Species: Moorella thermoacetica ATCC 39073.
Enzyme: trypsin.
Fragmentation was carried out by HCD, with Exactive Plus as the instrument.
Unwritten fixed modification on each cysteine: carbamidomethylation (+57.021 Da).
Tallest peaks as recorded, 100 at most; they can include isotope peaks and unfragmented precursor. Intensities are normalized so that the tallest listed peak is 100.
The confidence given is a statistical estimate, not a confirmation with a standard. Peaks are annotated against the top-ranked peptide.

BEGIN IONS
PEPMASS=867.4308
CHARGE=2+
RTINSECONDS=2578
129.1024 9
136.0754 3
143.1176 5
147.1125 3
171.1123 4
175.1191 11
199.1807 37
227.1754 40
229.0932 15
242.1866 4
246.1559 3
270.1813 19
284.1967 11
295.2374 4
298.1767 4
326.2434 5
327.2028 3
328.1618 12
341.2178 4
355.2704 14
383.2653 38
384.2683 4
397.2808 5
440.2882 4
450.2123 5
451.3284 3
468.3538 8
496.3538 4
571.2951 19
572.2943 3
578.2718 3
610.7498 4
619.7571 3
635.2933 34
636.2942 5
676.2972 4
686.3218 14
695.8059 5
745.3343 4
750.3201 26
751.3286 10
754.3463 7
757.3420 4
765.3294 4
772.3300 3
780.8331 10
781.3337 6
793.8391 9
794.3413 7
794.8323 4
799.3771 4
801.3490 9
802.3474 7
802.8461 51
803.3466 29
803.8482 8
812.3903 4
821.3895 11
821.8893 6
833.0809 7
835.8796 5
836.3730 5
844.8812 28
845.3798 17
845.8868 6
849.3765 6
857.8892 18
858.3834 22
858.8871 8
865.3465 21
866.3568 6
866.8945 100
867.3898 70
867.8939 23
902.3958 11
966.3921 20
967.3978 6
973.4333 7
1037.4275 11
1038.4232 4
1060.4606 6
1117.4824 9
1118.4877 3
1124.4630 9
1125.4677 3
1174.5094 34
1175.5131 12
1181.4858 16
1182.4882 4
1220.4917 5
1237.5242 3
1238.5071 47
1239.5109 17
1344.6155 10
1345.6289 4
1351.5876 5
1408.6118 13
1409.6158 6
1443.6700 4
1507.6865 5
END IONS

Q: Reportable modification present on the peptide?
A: Yes, it is modified: deamidation on N11 and oxidation on M17.

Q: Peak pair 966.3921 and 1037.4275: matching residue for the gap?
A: Subtraction gives 71.0354, which matches the residue mass of alanine (A) (71.0371).

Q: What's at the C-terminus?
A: Arginine (R).

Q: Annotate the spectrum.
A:
m/z 175.1191: y1 +R
m/z 246.1559: y2 +A
m/z 450.2123: y4 +GM(+15.99)
m/z 578.2718: y6 +GA
m/z 635.2933: y7 +G
m/z 750.3201: y8 +D
m/z 865.3465: y9 +N(+0.98)
m/z 966.3921: y10 +T
m/z 1037.4275: y11 +A
m/z 1124.4630: y12 +S
m/z 1181.4858: y13 +G
m/z 1238.5071: y14 +G
m/z 619.7571: y14++
m/z 1351.5876: y15 +I
m/z 676.2972: y15++
m/z 1408.6118: y16 +G
m/z 1507.6865: y17 +V
m/z 754.3463: y17++
m/z 227.1754: b2 +LI
m/z 326.2434: b3 +V
m/z 383.2653: b4 +G
m/z 496.3538: b5 +I
m/z 571.2951: y7-CH4SO
m/z 686.3218: y8-CH4SO
m/z 801.3490: y9-CH4SO
m/z 902.3958: y10-CH4SO
m/z 973.4333: y11-CH4SO
m/z 1060.4606: y12-CH4SO
m/z 1117.4824: y13-CH4SO
m/z 1174.5094: y14-CH4SO
m/z 1220.4917: y14-H2O
m/z 610.7498: y14-H2O++
m/z 1344.6155: y16-CH4SO
m/z 695.8059: y16-H2O++
m/z 745.3343: y17-H2O++
m/z 199.1807: a2
m/z 355.2704: a4
m/z 468.3538: a5
m/z 143.1176: internal GI-CO
m/z 171.1123: internal GI
m/z 270.1813: internal IVG
m/z 327.2028: internal VGIG
m/z 384.2683: b4 M+1
m/z 572.2943: y7-CH4SO M+1
m/z 636.2942: y7 M+1
m/z 751.3286: y8 M+1
m/z 802.3474: y9-CH4SO M+1
m/z 866.3568: y9 M+1
m/z 967.3978: y10 M+1
m/z 1038.4232: y11 M+1
m/z 1118.4877: y13-CH4SO M+1
m/z 1125.4677: y12 M+1
m/z 1175.5131: y14-CH4SO M+1
m/z 1182.4882: y13 M+1
m/z 1239.5109: y14 M+1
m/z 1345.6289: y16-CH4SO M+1
m/z 1409.6158: y16 M+1

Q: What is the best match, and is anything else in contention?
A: LIVGIGGSATN(+0.98)DGGAGM(+15.99)AR (confidence 0.99)

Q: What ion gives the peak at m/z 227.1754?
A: m/z 227.1754 is labelled b2, which refers to the first 2 residues (LI), charge 1+.

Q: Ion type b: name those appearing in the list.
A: b2, b3, b4 and b5.